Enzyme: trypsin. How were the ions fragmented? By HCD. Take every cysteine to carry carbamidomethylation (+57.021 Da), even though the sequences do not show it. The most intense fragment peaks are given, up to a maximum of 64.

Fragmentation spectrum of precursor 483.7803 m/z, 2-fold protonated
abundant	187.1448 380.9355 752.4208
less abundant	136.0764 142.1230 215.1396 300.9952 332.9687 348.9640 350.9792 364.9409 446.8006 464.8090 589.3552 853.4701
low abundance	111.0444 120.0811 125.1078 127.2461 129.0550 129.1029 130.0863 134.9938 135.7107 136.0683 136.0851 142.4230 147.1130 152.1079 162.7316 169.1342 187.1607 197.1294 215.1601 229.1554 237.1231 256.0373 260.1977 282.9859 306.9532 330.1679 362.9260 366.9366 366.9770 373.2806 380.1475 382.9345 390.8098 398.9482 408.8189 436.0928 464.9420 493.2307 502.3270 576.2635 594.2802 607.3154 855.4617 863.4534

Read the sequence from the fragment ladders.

Precursor m/z 483.7803 at 2+ works out to 965.546 Da neutral mass.

y series | from C-terminus | start H2O + H+ (19.018):
y1 147.1130: +128.0952 = K
y2 260.1977: +113.0847 = L/I
y3 373.2806: +113.0829 = L/I
y4 502.3270: +129.0464 = a gap consistent with E
y5 589.3552: +87.0282 = S
y6 752.4208: +163.0656 = Y
y7 853.4701: +101.0493 = T
Final y -> MH+: 113.08 = L/I

Beginning at a proton (1.007), read the b ions from the N-terminus:
b2 215.1396: +214.1323 = possibly L/I + T (order not shown)
b? 594.2802: +379.1406 = a stretch of undetermined residues
(MH+ - H2O) less the final b ion: 354.26 = a stretch of undetermined residues

Putting the steps together: LTYS(129.0464 Da)LLK. This is not a full sequence. L stands for leucine or isoleucine, which have the same mass.

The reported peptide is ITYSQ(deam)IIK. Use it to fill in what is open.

Gap 129.0464 -> Q(deam) (129.043)
Whole peptide: calculated 965.543 Da, measured 965.546.

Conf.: near certain
Explained peaks: 129.1029 (y1-H2O); 130.0863 (y1-NH3); 136.0764 (imm Y); 147.1130 (y1); 187.1448 (a2); 197.1294 (b2-H2O); 215.1396 (b2); 260.1977 (y2); 330.1679 (int(SQ(deam)I)); 373.2806 (y3); 380.1475 (int(YSQ(deam))); 493.2307 (int(YSQ(deam)I)); 502.3270 (y4); 576.2635 (b5-H2O); 589.3552 (y5); 594.2802 (b5); 752.4208 (y6); 853.4701 (y7)